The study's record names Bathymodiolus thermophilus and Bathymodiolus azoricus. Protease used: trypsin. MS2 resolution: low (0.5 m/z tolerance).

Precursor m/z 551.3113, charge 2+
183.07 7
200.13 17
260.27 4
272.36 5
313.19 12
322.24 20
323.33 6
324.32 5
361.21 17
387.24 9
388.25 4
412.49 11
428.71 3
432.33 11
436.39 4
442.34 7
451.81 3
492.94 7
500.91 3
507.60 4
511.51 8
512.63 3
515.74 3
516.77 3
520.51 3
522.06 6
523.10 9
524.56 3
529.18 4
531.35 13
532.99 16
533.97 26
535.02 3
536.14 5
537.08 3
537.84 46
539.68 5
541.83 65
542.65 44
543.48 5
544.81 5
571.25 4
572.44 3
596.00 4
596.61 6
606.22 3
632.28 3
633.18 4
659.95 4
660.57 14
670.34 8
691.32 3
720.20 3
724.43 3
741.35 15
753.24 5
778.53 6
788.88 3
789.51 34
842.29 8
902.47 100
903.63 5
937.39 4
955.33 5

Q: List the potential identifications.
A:
1. AQLEEVATIK, probability 99%

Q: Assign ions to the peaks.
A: 902.47 y8, 541.83 precursor-H2O++, 789.51 y7, 361.21 y3, 200.13 b2, 741.35 b7, 660.57 y6, 531.35 y5, 313.19 b3, 432.33 y4, 842.29 b8, 670.34 b6, 442.34 b4, 183.07 b2-NH3, 903.63 y8 iso1, 260.27 y2, 571.25 b5, 724.43 b7-NH3, 451.81 y8++